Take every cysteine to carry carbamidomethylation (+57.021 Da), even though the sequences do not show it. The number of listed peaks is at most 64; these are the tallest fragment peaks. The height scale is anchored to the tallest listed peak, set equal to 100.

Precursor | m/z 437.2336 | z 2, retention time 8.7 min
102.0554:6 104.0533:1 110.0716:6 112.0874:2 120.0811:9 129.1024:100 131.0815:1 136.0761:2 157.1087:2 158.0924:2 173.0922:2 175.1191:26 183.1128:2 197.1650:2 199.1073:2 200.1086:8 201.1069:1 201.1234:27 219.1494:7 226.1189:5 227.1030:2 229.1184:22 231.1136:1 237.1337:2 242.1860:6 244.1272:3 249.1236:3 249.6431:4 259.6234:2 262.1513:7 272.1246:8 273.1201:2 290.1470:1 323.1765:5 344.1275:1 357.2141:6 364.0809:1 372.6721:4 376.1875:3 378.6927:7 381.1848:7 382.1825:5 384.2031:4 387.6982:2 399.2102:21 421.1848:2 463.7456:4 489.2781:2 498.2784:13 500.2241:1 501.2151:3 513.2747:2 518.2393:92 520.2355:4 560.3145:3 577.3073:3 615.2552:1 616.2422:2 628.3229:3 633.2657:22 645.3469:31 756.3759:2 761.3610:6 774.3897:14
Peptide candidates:
#1 VEFVHSR, 99%
Calculated monoisotopic mass: 872.4505 Da
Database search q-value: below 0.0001
Observed mass: 872.453 Da
Residues whose order the peaks leave open: none
Ions assigned: [(645.3469, "y5"), (201.1234, "a2"), (175.1191, "y1"), (229.1184, "b2"), (399.2102, "y3"), (774.3897, "y6"), (498.2784, "y4"), (120.0811, "imm(F)"), (262.1513, "y2"), (378.6927, "y6-H2O²⁺"), (110.0716, "imm(H)"), (102.0554, "imm(E)"), (323.1765, "y5²⁺"), (382.1825, "y3-NH3"), (384.2031, "FVH internal"), (249.6431, "y4²⁺"), (628.3229, "y5-NH3"), (376.1875, "b3"), (387.6982, "y6²⁺"), (158.0924, "y1-NH3"), (112.0874, "imm(R-NH3)"), (157.1087, "y1-H2O"), (756.3759, "y6-H2O")]

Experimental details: Sampled organism(s): Chlamydomonas reinhardtii. Experimental condition: strain: 21gr (CC-1690, mt+); genotype: wild type; material: cilia. Digestion of the proteins employed trypsin. Note that the data were acquired on Q Exactive HF with HCD fragmentation.